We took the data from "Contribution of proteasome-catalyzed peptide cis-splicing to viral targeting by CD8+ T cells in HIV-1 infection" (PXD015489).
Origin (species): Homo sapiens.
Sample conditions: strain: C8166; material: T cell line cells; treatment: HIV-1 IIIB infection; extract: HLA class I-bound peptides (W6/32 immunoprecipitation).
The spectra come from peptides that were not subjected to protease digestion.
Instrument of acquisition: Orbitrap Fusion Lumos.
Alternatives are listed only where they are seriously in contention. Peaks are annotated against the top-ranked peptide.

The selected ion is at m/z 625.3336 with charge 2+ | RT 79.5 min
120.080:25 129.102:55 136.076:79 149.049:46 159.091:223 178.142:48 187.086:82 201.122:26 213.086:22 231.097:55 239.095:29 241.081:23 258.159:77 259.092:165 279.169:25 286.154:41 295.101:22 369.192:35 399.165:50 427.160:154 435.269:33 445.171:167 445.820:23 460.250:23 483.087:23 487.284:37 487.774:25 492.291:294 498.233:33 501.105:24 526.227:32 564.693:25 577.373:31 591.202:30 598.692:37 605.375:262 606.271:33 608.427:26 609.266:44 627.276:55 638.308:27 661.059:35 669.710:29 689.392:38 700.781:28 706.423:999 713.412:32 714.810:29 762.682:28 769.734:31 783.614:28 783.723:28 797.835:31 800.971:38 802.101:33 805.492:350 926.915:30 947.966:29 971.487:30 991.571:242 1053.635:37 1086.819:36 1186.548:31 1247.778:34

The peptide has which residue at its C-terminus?
F, that is, phenylalanine.

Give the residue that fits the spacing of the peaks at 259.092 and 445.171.
Between the peaks lies a gap of 186.079, matching tryptophan (W), for which the residue mass is 186.079.

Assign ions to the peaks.
279.17 = y2 | 435.27 = y3 | 492.29 = y4 | 605.38 = y5 | 706.42 = y6 | 805.49 = y7 | 991.57 = y8 | 259.09 = b2 | 445.17 = b3 | 971.49 = b8 | 689.39 = y6-NH3 | 487.28 = y8-H2O++ | 487.77 = y8-NH3++ | 241.08 = b2-H2O | 427.16 = b3-H2O | 526.23 = b4-H2O | 627.28 = b5-H2O | 231.10 = a2 | 201.12 = internal VT | 258.16 = internal WV-CO | 286.15 = internal WV | 120.08 = imm. F | 159.09 = imm. W

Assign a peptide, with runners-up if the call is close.
EEWVTIGRLF
Estimated probability: 0.99

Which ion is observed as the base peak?
m/z 706.423 corresponds to y6, i.e. the last 6 residues (TIGRLF), charge 1+.